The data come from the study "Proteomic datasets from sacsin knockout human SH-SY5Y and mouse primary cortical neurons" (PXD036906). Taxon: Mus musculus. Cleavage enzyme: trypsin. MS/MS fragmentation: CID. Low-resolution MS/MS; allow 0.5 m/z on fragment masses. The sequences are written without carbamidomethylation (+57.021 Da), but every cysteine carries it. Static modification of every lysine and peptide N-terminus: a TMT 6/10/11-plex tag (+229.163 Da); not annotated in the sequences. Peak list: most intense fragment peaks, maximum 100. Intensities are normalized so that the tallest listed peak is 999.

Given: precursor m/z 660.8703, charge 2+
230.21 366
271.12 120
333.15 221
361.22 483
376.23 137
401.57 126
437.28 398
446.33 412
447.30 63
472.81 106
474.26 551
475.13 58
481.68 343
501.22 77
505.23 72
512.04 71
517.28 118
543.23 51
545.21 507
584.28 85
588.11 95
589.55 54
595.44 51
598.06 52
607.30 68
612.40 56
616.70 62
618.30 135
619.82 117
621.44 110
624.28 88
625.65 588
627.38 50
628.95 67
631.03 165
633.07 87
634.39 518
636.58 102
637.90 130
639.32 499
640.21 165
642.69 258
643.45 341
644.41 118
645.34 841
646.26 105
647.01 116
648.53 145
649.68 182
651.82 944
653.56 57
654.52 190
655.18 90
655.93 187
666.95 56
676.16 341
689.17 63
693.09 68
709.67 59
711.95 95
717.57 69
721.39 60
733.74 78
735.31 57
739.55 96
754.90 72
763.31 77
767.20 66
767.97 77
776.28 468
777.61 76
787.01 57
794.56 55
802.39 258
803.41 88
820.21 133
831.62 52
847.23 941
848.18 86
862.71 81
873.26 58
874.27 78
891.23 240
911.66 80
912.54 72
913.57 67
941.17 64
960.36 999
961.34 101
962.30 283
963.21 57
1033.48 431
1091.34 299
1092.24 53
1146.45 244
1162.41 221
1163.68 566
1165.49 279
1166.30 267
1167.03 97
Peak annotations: 501.22 [y5], 588.11 [y6 +S], 645.34 [y7 +G], 776.28 [y8 +M], 847.23 [y9 +A], 960.36 [y10 +I], 361.22 [b1 +M], 474.26 [b2 +I], 545.21 [b3 +A], 676.16 [b4 +M], 820.21 [b6 +GS], 891.23 [b7 +A], 962.30 [b8 +A], 1033.48 [b9 +A], 1146.45 [b10 +L], 271.12 [y2-NH3], 627.38 [y7-H2O], 802.39 [b6-H2O], 873.26 [b7-H2O], 333.15 [a1], 446.33 [a2], 517.28 [a3], 651.82 [precursor-H2O++], 475.13 [b2 13C], 646.26 [y7 13C], 803.41 [b6-H2O 13C], 848.18 [y9 13C], 961.34 [y10 13C], 963.21 [b8 13C]
Suggested sequence: MIAMGSAAALR
How sure: almost certain, 99%
Next best: nothing close
Modifications: only the fixed ones
Theoretical neutral mass: 1319.7257 Da
Intensity explained: 48%